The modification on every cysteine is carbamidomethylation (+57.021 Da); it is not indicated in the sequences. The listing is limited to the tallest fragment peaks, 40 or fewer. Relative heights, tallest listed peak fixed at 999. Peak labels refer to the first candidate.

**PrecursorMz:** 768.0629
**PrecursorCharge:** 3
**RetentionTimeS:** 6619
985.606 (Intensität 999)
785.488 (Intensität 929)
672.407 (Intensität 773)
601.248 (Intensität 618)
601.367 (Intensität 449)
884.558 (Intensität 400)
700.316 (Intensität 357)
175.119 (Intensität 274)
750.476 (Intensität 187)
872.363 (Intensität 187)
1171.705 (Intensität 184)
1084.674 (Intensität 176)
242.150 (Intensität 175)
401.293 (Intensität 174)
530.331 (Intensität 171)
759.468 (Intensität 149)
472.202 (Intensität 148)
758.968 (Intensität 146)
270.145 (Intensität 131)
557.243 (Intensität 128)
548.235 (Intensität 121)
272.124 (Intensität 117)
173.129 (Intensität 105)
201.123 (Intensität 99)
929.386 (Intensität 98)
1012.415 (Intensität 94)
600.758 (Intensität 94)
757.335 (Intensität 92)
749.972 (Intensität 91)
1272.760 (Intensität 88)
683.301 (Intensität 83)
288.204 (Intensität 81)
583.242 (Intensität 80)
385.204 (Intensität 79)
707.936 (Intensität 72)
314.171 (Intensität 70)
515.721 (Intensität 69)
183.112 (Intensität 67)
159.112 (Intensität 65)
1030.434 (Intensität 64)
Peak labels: nothing assigned
Putative peptide: no confident match
Measured neutral mass: 2301.167 Da

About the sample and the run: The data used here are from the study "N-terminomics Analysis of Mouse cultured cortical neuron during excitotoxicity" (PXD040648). Sample origin: Mus musculus. Conditions of this sample: strain: C57BL/6; material: primary cortical neurons (embryonic, 7 days in vitro); medium: neurobasal medium with B27; extract: N-terminal peptide enrichment (TAILS); fraction: fraction 1. Proteins were subjected to digestion with trypsin. Mass spectrometer LTQ Orbitrap, fragmentation HCD.